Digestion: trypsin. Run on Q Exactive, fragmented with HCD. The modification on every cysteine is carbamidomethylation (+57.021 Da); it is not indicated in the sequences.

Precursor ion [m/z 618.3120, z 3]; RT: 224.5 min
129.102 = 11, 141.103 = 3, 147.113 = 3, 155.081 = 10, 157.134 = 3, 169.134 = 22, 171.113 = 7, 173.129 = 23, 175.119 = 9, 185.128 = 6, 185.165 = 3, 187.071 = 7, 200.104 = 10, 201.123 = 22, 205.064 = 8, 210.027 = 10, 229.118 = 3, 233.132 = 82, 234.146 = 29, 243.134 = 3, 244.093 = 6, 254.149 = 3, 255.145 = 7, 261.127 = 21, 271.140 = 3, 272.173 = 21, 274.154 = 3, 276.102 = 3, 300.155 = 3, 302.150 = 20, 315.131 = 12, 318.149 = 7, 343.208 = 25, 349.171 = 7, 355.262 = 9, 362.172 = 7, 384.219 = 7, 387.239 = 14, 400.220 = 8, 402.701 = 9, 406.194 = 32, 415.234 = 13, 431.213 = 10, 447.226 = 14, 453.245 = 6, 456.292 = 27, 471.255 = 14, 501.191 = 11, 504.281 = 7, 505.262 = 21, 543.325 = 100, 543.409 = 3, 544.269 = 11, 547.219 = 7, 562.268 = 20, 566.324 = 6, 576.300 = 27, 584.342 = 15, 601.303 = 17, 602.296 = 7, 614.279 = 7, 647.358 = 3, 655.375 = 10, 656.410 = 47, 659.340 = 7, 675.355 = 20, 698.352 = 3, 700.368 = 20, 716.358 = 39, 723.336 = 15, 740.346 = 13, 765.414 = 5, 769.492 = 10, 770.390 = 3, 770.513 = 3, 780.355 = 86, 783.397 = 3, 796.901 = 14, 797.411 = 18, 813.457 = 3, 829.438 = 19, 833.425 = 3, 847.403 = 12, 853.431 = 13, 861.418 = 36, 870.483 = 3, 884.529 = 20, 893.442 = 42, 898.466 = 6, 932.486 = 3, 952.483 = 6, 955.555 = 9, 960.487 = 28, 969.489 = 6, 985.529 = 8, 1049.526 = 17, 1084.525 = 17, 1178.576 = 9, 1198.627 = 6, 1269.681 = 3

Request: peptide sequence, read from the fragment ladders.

Precursor at m/z 618.3120 and 3+, hence neutral mass 1851.914 Da.

The y series is read from the C-terminus and starts from water plus a proton (19.018):
y1 147.113: +128.095 = K
y2 234.146: +87.033 = S
y3 349.171: +115.025 = D
y4 406.194: +57.023 = G
y5 505.262: +99.068 = V
y6 576.300: +71.038 = A
y7 723.336: +147.036 = M(+15.99)
y8 780.355: +57.019 = G
y9 893.442: +113.087 = L/I
y? 1049.526: +156.084 = tentatively R, or G + V, order unknown
y? 1178.576: +129.050 = E
Mass difference, last y ion to MH+: 674.35 = a gap of unknown composition

b-ion series, N-terminus onward, starting at 1.007 (a proton):
b2 261.127: +260.120 = tentatively L/I + M(+15.99), or P + Y, order unknown
b? 562.268: +301.141 = a gap of unknown composition
b? 675.355: +113.087 = L/I
b? 861.418: +186.063 = tentatively W, or A + D, or E + G, order unknown
b? 960.487: +99.069 = V

Joining the ladders at b 861.418 and y 1049.526: 57.02 = G

From these steps alone: [gap 260.120][gap 301.141]LEGVLGM(+15.99)AVGDSK. Any L could be I.

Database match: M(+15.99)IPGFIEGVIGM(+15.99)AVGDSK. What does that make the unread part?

260.120 Da is M(+15.99)I, whose residues add up to 260.119.
301.141 Da is PGF, whose residues add up to 301.143.
The whole peptide comes to 1851.911 Da, against 1851.914 measured.

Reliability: 0.99
Peak labels: 129.102 [y1-H2O], 147.113 [y1], 233.132 [a2], 234.146 [y2], 261.127 [b2], 276.102 [int GM(+15.99)A], 300.155 [int IEG], 302.150 [int PGF], 318.149 [int IGM(+15.99)], 349.171 [y3], 362.172 [y7 2+], 406.194 [y4], 415.234 [int IPGF], 447.226 [y9 2+], 505.262 [y5], 562.268 [b5], 576.300 [y6], 601.303 [int PGFIEG], 647.358 [a6], 659.340 [y7-CH4SO], 675.355 [b6], 716.358 [y8-CH4SO], 723.336 [y7], 780.355 [y8], 796.901 [y16 2+], 829.438 [y9-CH4SO], 833.425 [a8], 861.418 [b8], 893.442 [y9], 932.486 [a9], 960.487 [b9], 985.529 [y11-CH4SO], 1049.526 [y11], 1178.576 [y12]